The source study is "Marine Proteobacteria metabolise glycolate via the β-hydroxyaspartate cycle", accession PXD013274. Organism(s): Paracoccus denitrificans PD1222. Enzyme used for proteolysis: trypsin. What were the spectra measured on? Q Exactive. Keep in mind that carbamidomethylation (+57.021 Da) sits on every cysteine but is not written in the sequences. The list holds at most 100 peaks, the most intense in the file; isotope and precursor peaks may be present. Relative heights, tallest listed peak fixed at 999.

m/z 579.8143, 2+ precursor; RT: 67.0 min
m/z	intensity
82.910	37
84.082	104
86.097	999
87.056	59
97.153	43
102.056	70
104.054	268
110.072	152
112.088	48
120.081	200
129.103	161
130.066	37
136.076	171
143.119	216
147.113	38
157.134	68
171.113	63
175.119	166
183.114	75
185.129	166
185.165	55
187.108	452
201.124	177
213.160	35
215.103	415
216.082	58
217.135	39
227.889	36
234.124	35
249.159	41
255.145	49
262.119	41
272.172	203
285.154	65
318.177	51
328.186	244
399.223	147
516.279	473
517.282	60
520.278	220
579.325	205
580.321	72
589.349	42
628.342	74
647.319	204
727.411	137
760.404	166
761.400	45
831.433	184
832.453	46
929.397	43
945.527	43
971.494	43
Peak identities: Imm-K-NH3 (84.082), Imm-L/I (86.097), Imm-M (104.054), y1-H2O (129.103), y1 (147.113), internal LA-CO (157.134), internal LA (185.129), internal VL-CO (185.165), a2 (187.108), internal VL (213.160), b2 (215.103), y4 (318.177), b3 (328.186), b4 (399.223), y6 (516.279), y6 M+1 (517.282), y7 (647.319), y8 (760.404), y8 M+1 (761.400), y9 (831.433)
Candidates, best first:
- DVLAIMPTGGGK: near certain
Modifications: none
Calculated mass: 1157.6114 Da
Precursor error: +2.2 ppm
Backbone bonds with an ion: 7 of 11
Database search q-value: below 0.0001
Precursor neutral mass: 1157.614 Da
Residues whose order the peaks leave open: D1-V2, P7-T8